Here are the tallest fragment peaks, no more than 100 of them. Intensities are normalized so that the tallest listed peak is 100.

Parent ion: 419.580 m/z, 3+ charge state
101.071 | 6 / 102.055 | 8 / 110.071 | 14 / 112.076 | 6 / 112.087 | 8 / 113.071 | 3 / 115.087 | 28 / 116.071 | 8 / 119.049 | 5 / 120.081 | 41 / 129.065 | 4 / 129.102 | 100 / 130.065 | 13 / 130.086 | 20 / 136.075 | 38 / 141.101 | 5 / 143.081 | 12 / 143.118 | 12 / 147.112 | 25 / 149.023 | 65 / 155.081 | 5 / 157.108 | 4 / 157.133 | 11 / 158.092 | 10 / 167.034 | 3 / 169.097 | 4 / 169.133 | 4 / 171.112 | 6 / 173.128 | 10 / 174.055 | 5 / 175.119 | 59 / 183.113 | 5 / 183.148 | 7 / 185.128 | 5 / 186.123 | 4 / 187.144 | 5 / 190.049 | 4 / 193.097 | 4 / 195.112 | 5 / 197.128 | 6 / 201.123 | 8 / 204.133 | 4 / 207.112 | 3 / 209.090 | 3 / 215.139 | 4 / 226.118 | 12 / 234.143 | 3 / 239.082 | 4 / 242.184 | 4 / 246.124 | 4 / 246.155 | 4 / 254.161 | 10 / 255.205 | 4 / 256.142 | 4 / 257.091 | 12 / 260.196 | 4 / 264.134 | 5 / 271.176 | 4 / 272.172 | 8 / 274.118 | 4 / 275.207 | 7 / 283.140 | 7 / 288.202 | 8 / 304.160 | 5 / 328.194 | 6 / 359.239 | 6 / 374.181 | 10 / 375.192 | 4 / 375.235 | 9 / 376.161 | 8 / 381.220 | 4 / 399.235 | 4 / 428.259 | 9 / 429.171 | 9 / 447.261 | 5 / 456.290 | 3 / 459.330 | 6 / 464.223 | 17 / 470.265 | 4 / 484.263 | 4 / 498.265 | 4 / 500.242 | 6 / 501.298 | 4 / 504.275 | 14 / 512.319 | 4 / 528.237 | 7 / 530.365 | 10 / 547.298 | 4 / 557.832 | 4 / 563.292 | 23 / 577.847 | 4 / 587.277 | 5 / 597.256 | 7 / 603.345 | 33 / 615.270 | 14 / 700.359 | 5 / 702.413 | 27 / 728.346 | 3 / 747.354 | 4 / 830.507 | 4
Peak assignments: [(175.119, "y(1)"), (288.202, "y(2)"), (375.235, "y(3)"), (504.275, "y(4)"), (603.345, "y(5)"), (702.413, "y(6)"), (830.507, "y(7)"), (557.832, "y(10) 2+"), (143.081, "b(2)"), (157.108, "y(1)-H2O"), (158.092, "y(1)-NH3"), (271.176, "y(2)-NH3"), (115.087, "a(2)"), (399.235, "internal GNKV"), (102.055, "immonium E"), (112.087, "immonium R-NH3")]
Likeliest peptide: AALGNKVVESLR
Assignment confidence: fairly confident, 90%
Competing matches: nothing close
Theoretical neutral mass: 1255.7248 Da | Bond coverage: 8 of 11 | Neutral mass: 1255.718 Da | Residues the ladder does not order: L3-N5

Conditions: Source organism: Homo sapiens. Experimental condition: material: peripheral blood mononuclear cells; treatment: inflammatory stimulation; extract: nuclear proteins; method: Q Exactive LC-MS/MS. Fragmentation type: HCD.